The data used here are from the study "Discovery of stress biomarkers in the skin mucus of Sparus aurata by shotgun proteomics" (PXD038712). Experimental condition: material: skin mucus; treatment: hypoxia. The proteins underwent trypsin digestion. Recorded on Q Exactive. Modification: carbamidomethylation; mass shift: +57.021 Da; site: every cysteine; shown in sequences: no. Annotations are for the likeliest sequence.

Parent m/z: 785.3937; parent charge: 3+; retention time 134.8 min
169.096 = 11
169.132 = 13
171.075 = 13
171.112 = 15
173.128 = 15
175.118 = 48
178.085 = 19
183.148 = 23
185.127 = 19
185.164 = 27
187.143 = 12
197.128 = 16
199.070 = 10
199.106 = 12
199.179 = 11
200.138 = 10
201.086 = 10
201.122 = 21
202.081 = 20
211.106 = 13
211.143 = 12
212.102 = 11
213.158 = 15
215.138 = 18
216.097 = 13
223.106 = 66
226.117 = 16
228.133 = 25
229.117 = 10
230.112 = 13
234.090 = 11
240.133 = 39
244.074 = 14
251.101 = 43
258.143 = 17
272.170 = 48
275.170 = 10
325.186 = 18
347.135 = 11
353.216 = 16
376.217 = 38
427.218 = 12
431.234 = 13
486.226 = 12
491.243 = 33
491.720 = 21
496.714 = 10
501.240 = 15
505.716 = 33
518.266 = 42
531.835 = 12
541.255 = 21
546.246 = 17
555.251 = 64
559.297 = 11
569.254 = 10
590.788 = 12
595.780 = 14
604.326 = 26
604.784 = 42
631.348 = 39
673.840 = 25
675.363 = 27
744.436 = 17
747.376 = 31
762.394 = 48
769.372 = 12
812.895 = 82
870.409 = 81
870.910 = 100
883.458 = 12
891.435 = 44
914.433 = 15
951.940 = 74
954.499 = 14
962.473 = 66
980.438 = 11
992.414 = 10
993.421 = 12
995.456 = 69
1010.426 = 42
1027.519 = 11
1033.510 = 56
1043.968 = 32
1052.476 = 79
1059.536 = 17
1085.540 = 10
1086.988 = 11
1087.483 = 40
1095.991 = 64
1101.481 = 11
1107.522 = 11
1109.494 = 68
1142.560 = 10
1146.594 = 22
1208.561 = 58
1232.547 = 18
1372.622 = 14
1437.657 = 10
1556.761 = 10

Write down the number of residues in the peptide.
It has 22 residues.

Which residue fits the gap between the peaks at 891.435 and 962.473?
Spacing 71.038 -> alanine (A), residue mass 71.037.

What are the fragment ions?
1109.494: b10+ | 962.473: y9+ | 555.251: b10++ | 1208.561: b11+ | 1033.510: y10+ | 762.394: y7+ | 891.435: y8+ | 1010.426: b9+ | 604.784: b11++ | 376.217: y3+ | 491.243: y4+ | 505.716: b9++ | 675.363: y6+ | 604.326: y5+ | 1146.594: y11+ | 258.143: y2-NH3+ | 546.246: b10-H2O++ | 171.112: a2+ | 595.780: b11-H2O++ | 199.106: b2+ | 993.421: b9-H2O+ isotope | 992.414: b9-H2O+ | 275.170: y2+ | 496.714: b9-H2O++

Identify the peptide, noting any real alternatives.
TPNAHTDSWVVIAAESAIDTQK (0.99)
Another precursor seems to contribute: YSNSYDMFMRGEEILSGAQR, 3+, precursor 785.36. Ions: 175.118: y1+ | 251.101: b2+ | 431.234: y4+ | 518.266: y5+ | 631.348: y6+ | 744.436: y7+ | 1059.536: y10+